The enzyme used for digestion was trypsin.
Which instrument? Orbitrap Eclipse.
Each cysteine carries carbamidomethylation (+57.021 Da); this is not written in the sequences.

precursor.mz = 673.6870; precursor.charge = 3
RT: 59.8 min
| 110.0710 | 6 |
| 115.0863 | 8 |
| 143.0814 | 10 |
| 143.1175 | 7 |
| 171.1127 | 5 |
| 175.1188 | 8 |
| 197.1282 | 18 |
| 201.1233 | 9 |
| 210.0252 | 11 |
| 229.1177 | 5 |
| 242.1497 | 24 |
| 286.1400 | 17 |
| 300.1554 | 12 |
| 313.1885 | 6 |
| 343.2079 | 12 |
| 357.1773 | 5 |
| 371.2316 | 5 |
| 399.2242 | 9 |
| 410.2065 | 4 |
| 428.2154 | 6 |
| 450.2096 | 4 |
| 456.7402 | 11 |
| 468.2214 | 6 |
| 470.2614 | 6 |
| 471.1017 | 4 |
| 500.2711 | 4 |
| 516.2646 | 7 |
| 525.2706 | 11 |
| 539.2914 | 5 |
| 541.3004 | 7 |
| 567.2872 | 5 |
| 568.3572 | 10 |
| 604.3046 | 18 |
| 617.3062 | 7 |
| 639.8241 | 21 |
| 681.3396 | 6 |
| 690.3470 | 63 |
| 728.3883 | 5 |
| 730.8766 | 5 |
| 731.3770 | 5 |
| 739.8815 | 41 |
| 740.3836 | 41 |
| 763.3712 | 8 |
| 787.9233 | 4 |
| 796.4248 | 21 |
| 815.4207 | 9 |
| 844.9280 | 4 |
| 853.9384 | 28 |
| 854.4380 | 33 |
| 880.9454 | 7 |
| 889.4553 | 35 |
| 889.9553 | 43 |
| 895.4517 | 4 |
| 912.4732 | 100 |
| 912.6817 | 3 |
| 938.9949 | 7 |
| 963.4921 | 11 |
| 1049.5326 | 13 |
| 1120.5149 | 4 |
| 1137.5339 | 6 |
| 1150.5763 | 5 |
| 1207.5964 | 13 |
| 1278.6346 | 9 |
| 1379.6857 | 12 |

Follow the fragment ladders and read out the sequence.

Precursor m/z 673.6870 at 3+ works out to 2018.039 Da neutral mass.

The y series is read from the C-terminus and starts from water plus a proton (19.018):
y1 175.1188: +156.1010 = R
y3 343.2079: +168.0891 = a gap that may be A + P (this step gives no order)
y5 568.3572: +225.1493 = a gap that may be K + P (this step gives no order)
y6 728.3883: +160.0311 = C(+57.02)
y7 815.4207: +87.0324 = S
y8 912.4732: +97.0525 = P
y9 1049.5326: +137.0594 = H
y10 1150.5763: +101.0437 = T
y11 1207.5964: +57.0201 = G
y12 1278.6346: +71.0382 = A
y13 1379.6857: +101.0511 = T
From the final y ion to the full peptide (MH+): 639.36 = residues left unassigned

b fragments, read from the N-terminus, starting with one proton (1.007):
b2 143.0814: +142.0741 = tentatively A + A
b3 242.1497: +99.0683 = V
b4 313.1885: +71.0388 = A
b5 428.2154: +115.0269 = D
b6 541.3004: +113.0850 = L/I

b 541.3004 plus y 1379.6857 differs from the neutral mass plus two protons by 99.07 = V

The steps fix (142.0741 Da)VADLVTAGTHPSC(225.1493 Da)(168.0891 Da)R, where a mass stands for residues that they leave open. Leu and Ile weigh the same, so both are written L.

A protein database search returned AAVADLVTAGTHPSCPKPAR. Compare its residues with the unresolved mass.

142.0741 Da is AA, whose residues add up to 142.074.
225.1493 Da is PK, whose residues add up to 225.148.
168.0891 Da is PA, whose residues add up to 168.090.
Whole peptide: calculated 2018.037 Da, measured 2018.039.

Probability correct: 99%
Fragment assignments:
- 110.0710: imm. H
- 115.0863: a2
- 143.0814: b2
- 143.1175: AV-CO internal
- 171.1127: AV internal
- 175.1188: y1
- 201.1233: VT internal
- 229.1177: DL internal
- 242.1497: b3
- 286.1400: VAD internal
- 300.1554: ADL internal
- 313.1885: b4
- 343.2079: y3
- 357.1773: AVAD internal
- 399.2242: VADL internal
- 410.2065: b5-H2O
- 428.2154: b5
- 456.7402: y8^2
- 516.2646: y9-H2O^2
- 525.2706: y9^2
- 541.3004: b6
- 567.2872: y10-NH3^2
- 568.3572: y5
- 604.3046: y11^2
- 639.8241: y12^2
- 681.3396: y13-H2O^2
- 690.3470: y13^2
- 728.3883: y6
- 730.8766: y14-H2O^2
- 731.3770: y14-H2O^2+i
- 739.8815: y14^2
- 740.3836: y14^2+i
- 796.4248: y15^2
- 815.4207: y7
- 844.9280: y16-H2O^2
- 853.9384: y16^2
- 854.4380: y16^2+i
- 880.9454: y17-NH3^2
- 889.4553: y17^2
- 889.9553: y17^2+i
- 895.4517: y8-NH3
- 912.4732: y8
- 938.9949: y18^2
- 1049.5326: y9
- 1150.5763: y10
- 1207.5964: y11
- 1278.6346: y12
- 1379.6857: y13